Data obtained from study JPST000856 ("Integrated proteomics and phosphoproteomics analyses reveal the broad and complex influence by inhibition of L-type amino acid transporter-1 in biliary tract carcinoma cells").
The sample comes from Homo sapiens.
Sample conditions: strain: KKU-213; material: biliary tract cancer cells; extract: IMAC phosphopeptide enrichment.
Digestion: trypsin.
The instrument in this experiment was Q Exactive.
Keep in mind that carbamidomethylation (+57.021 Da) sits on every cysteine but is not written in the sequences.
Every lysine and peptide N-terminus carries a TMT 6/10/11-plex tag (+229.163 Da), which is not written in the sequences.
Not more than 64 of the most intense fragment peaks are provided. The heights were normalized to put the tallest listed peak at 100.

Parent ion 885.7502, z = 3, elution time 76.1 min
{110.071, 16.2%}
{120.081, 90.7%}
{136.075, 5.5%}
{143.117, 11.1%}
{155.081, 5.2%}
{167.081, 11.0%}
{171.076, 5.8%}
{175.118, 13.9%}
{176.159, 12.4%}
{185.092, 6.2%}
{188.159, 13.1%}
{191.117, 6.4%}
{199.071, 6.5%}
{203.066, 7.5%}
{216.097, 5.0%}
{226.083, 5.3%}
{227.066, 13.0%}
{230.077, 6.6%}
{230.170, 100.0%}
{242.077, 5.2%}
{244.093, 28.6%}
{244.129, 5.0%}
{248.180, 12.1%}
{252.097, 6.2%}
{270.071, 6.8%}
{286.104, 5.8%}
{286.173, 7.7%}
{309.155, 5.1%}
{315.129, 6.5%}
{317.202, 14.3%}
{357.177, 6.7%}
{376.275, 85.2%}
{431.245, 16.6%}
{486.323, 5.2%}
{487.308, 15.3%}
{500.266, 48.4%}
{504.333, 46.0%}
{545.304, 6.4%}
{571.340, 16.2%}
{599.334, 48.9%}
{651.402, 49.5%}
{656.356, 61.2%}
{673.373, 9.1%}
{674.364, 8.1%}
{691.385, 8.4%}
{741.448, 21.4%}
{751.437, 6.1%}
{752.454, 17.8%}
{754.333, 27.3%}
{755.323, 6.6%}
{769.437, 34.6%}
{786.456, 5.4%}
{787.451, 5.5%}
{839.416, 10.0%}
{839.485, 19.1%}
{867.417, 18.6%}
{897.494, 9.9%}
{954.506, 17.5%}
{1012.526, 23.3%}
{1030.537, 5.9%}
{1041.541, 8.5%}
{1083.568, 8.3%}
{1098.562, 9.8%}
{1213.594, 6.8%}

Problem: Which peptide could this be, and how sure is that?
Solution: SNS(+79.97)VGIQDAFNDGSDSTFQK
Estimated confidence: confident, 99%

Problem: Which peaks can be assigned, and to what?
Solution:
F immonium: 120.08
int SD: 203.07
int QD-CO: 216.10
int ND: 230.08
intact tag: 230.17
int QD: 244.09
int QDA: 315.13
b1: 317.20
int IQD: 357.18
y1: 376.28
b2: 431.25
y2-H2O: 486.32
y2-NH3: 487.31
b3-H3PO4: 500.27
y2: 504.33
b4-H3PO4: 599.33
y3: 651.40
b5-H3PO4: 656.36
y4: 752.45
b5: 754.33
b6-H3PO4: 769.44
y5: 839.49
b6: 867.42
b7-H3PO4: 897.49
y6: 954.51
b8-H3PO4: 1012.53
y7: 1041.54
b9-H3PO4: 1083.57
y8: 1098.56
y9: 1213.59

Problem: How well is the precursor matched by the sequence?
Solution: Since the calculated m/z is 885.7495, the error works out to +0.8 ppm.

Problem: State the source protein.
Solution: AT-rich interactive domain-containing protein 1A (ARID1A, O14497), residues 1182 to 1201.